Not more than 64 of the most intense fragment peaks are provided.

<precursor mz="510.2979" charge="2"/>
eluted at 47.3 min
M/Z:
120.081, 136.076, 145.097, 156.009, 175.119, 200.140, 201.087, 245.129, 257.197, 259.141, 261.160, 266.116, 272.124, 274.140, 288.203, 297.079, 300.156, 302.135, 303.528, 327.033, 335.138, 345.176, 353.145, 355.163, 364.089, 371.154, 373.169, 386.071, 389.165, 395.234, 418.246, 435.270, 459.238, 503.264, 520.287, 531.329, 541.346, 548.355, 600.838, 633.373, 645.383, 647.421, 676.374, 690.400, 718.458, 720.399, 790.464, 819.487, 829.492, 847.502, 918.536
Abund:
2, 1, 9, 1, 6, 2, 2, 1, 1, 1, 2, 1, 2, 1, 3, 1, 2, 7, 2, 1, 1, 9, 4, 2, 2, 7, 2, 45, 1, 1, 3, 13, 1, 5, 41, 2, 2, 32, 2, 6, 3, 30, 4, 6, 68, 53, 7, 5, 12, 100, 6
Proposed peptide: TAEAVLFLR (99%)
Chemical formula: C47H78N12O13 | Matched intensity: 60% | Bonds covered: 8 of 8 | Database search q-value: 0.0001 | Protein: Uncharacterized protein (CHLRE_17g734516v5, A8IW48) | Protein positions: 113-121 | Taxon: Chlamydomonas reinhardtii | Neutral mass: 1018.581 Da | Order taken from the database: none
Labelled peaks:
  175.119 y1
  288.203 y2
  435.270 y3
  548.355 y4
  647.421 y5
  718.458 y6
  847.502 y7
  918.536 y8
  302.135 b3
  373.169 b4
  418.246 y3-NH3
  531.329 y4-NH3
  829.492 y7-H2O
  355.163 b4-H2O
  145.097 a2
  274.140 a3
  345.176 a4
  201.087 int(AE)
  261.160 int(LF)
  272.124 int(AEA)
  300.156 int(EAV)
  120.081 imm(F)

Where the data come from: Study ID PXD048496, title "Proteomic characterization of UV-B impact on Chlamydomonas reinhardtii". Organism(s): Chlamydomonas reinhardtii. Conditions of this sample: material: cells, membrane-enriched pellet; treatment: control (UV-B blocked); time: 16 h; medium: High Salt Medium. Protein cleavage by trypsin. The mass spectrometer used for acquisition was Q Exactive HF.